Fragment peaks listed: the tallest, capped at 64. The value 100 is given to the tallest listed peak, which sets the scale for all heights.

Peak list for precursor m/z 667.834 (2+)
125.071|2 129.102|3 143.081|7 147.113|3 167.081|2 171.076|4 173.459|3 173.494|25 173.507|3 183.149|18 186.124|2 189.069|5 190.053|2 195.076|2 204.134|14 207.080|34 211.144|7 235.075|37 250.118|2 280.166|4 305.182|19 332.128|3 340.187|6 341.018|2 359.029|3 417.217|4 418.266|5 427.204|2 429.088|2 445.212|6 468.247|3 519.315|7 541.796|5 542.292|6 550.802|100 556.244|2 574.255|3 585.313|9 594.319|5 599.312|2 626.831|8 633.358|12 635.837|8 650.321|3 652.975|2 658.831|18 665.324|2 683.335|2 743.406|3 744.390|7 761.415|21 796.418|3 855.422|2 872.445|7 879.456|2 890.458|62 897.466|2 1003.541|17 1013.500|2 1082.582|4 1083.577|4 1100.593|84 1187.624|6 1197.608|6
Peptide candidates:
#1 M[Oxidation]SPIEQNTLTGK (0.99)
Molecular formula: C55H95N15O21S; Calculated monoisotopic mass: 1333.6548 Da; Neutral mass: 1333.653 Da; Stretches of unproven order: none
Peak identities:
y1 147.113
y2 204.134
y3 305.182
y4 418.266
y5 519.315
y6 633.358
y7 761.415
y8 890.458
y9 1003.541
y10 1100.593
y10(2+) 550.802
y11 1187.624
y11(2+) 594.319
b2 235.075
b3 332.128
b4 445.212
b5 574.255
y1-H2O 129.102
y2-H2O 186.124
y7-H2O 743.406
y7-NH3 744.390
y8-H2O 872.445
y10-H2O 1082.582
y10-NH3 1083.577
y10-H2O(2+) 541.796
y10-NH3(2+) 542.292
y11-H2O(2+) 585.313
b2-CH4SO 171.076
b4-H2O 427.204
b5-H2O 556.244
a2 207.080
a4 417.217
precursor-CH4SO(2+) 635.837
precursor-H2O(2+) 658.831
internal PI-CO 183.149
internal PI 211.144
internal PIE 340.187
internal PIEQ 468.247
internal PIEQNT 683.335

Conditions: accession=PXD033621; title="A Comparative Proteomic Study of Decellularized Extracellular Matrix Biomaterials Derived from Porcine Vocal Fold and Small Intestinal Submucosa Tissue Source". The sample is from Sus scrofa. Conditions of this sample: material: small intestinal submucosa; treatment: decellularized (commercial). Enzyme used for proteolysis: trypsin. The measurements were made on Orbitrap Fusion.